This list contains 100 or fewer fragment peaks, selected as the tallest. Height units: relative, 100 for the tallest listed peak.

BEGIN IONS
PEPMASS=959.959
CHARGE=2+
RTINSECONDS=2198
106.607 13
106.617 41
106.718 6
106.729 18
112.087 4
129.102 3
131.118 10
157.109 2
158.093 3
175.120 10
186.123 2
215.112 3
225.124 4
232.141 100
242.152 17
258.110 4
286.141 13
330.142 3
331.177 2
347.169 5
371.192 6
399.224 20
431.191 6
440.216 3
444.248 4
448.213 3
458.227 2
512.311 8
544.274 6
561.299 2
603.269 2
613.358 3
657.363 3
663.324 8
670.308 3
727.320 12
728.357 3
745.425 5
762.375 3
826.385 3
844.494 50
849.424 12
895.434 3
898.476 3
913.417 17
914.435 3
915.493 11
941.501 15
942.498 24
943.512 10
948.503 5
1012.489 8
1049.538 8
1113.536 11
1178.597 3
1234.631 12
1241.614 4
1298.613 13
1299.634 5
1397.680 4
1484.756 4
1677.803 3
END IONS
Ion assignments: 112.087 imm(R-17), 157.109 y1-18, 158.093 y1-17, 175.120 y1, 225.124 b2-17, 242.152 b2, 371.192 b3, 440.216 b4-18, 448.213 y9-18^2, 458.227 b4, 603.269 b5-18, 663.324 y7-64, 670.308 y6, 727.320 y7, 826.385 y8, 849.424 y9-64, 913.417 y9, 1012.489 y10, 1049.538 y11-64, 1113.536 y11, 1241.614 y12, 1298.613 y13, 1397.680 y14-64
Call: LQESYGQTVSVGGM[Oxidation]GFSR [very strong]
Calculated monoisotopic mass: 1917.8891 Da | Matched intensity: 27% | Bond coverage: 12 of 17 | From protein: Protoporphyrinogen oxidase (HEM14, P40012) | Observed mass: 1917.903 Da | Order taken from the database: L1-Q2, G13-S17

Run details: The sample was sourced from Saccharomyces cerevisiae. Experimental condition: material: mitochondria; genotype: fmp40 deletion; method: Orbitrap Exploris 480, DDA positive mode. Proteolysis was carried out with trypsin. Method used for fragmentation: HCD.